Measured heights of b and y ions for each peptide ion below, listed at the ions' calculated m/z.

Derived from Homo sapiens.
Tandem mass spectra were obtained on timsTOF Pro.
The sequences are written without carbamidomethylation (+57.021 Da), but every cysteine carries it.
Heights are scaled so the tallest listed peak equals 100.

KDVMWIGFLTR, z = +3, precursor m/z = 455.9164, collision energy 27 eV
x=593.34, height=100, id=y(5) | x=660.32, height=58, id=b(5) | x=343.20, height=37, id=b(3) | x=536.32, height=30, id=y(4) | x=389.25, height=29, id=y(3)
x=706.42, height=24, id=y(6) | x=830.42, height=24, id=b(7) | x=773.40, height=23, id=b(6)

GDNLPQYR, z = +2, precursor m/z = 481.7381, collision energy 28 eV
x=563.29, height=100, id=y(4) | x=790.42, height=28, id=y(6) | x=676.38, height=27, id=y(5) | x=497.24, height=24, id=b(5) | x=338.18, height=23, id=y(2)
x=287.10, height=21, id=b(3) | x=400.18, height=21, id=b(4) | x=466.24, height=19, id=y(3)

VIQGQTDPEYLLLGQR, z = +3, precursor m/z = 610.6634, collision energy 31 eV
x=991.56, height=100, id=y(8) | x=699.45, height=98, id=y(6) | x=586.37, height=76, id=y(5) | x=1131.53, height=75, id=b(10) | x=839.43, height=70, id=b(8)
x=360.20, height=69, id=y(3) | x=473.28, height=66, id=y(4) | x=742.37, height=58, id=b(7) | x=602.32, height=58, id=y(10)++ | x=526.30, height=50, id=b(5)
x=968.47, height=49, id=b(9) | x=862.51, height=43, id=y(7)

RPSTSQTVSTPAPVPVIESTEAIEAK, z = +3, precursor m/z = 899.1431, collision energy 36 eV
x=643.85, height=100, id=y(12)++ | x=1018.54, height=63, id=b(20)++ | x=379.69, height=59, id=b(7)++ | x=655.84, height=59, id=b(13)++ | x=705.37, height=56, id=b(14)++
x=825.95, height=54, id=y(16)++ | x=1409.74, height=54, id=b(14) | x=523.27, height=53, id=b(10)++ | x=741.91, height=50, id=y(14)++ | x=1045.53, height=49, id=b(10)
x=607.31, height=47, id=b(12)++ | x=977.48, height=44, id=y(9) | x=758.38, height=43, id=b(7) | x=761.40, height=40, id=y(7) | x=218.15, height=40, id=y(2)
x=347.19, height=39, id=y(3) | x=924.50, height=38, id=b(18)++ | x=803.43, height=38, id=b(16)++ | x=531.31, height=35, id=y(5) | x=1286.68, height=32, id=y(12)
x=919.99, height=31, id=y(18)++ | x=657.33, height=30, id=b(6) | x=777.42, height=30, id=y(15)++ | x=1213.62, height=27, id=b(12) | x=460.28, height=25, id=y(4)
x=1090.56, height=21, id=y(10) | x=660.36, height=21, id=y(6) | x=848.44, height=21, id=y(8) | x=876.47, height=21, id=y(17)++ | x=1189.63, height=20, id=y(11)
x=857.45, height=19, id=b(8) | x=1650.89, height=15, id=y(16) | x=944.48, height=10, id=b(9)

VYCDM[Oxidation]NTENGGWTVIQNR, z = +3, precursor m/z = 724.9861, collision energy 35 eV
x=730.42, height=100, id=y(6) | x=916.50, height=89, id=y(7) | x=417.22, height=82, id=y(3) | x=629.37, height=80, id=y(5) | x=530.30, height=64, id=y(4)
x=1030.54, height=63, id=y(9) | x=685.23, height=60, id=b(5) | x=1029.37, height=54, id=b(8) | x=423.17, height=52, id=b(3) | x=900.32, height=52, id=b(7)
x=1144.59, height=51, id=y(10) | x=1257.45, height=50, id=b(11) | x=799.27, height=48, id=b(6) | x=973.52, height=47, id=y(8) | x=1200.43, height=40, id=b(10)
x=1273.63, height=35, id=y(11)

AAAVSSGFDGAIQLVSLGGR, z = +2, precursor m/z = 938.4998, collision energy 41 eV
x=806.37, height=100, id=b(9) | x=289.16, height=96, id=y(3) | x=942.57, height=70, id=y(9) | x=487.25, height=64, id=b(6) | x=691.34, height=56, id=b(8)
x=1047.51, height=56, id=b(12) | x=402.25, height=51, id=y(4) | x=1288.65, height=50, id=b(14) | x=701.43, height=44, id=y(7) | x=588.35, height=43, id=y(6)
x=489.28, height=36, id=y(5) | x=829.49, height=35, id=y(8) | x=1563.81, height=34, id=y(16) | x=1476.78, height=31, id=y(15) | x=400.22, height=27, id=b(5)
x=1662.88, height=24, id=y(17) | x=1185.66, height=23, id=y(12) | x=1070.63, height=22, id=y(11) | x=544.27, height=15, id=b(7)

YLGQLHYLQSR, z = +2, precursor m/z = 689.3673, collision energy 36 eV
x=390.21, height=100, id=y(3) | x=666.36, height=93, id=y(5) | x=334.18, height=64, id=b(3) | x=262.15, height=61, id=y(2) | x=1101.58, height=60, id=y(9)
x=503.29, height=55, id=y(4) | x=803.42, height=49, id=y(6) | x=575.32, height=47, id=b(5) | x=916.50, height=44, id=y(7) | x=462.23, height=17, id=b(4)

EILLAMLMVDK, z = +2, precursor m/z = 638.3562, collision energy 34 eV
x=1033.58, height=100, id=y(9) | x=736.37, height=94, id=y(6) | x=492.25, height=73, id=y(4) | x=807.41, height=43, id=y(7) | x=243.13, height=13, id=b(2)

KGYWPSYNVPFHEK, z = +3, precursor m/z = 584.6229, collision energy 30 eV
x=276.16, height=100, id=y(2) | x=657.34, height=96, id=y(5) | x=535.27, height=85, id=b(4) | x=719.35, height=58, id=b(6) | x=882.41, height=50, id=b(7)
x=1033.51, height=47, id=y(8) | x=702.34, height=42, id=y(11)++ | x=560.28, height=40, id=y(4) | x=413.21, height=39, id=y(3) | x=812.38, height=37, id=y(13)++
x=996.46, height=36, id=b(8) | x=870.45, height=29, id=y(7) | x=756.40, height=18, id=y(6)

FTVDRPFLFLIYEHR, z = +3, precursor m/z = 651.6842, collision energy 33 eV
x=852.96, height=100, id=y(13)++ | x=976.53, height=69, id=b(8) | x=604.28, height=68, id=y(4) | x=821.44, height=61, id=b(13)++ | x=903.49, height=53, id=y(14)++
x=863.44, height=49, id=b(7) | x=312.18, height=44, id=y(2) | x=717.37, height=44, id=y(5) | x=977.52, height=44, id=y(7) | x=830.45, height=36, id=y(6)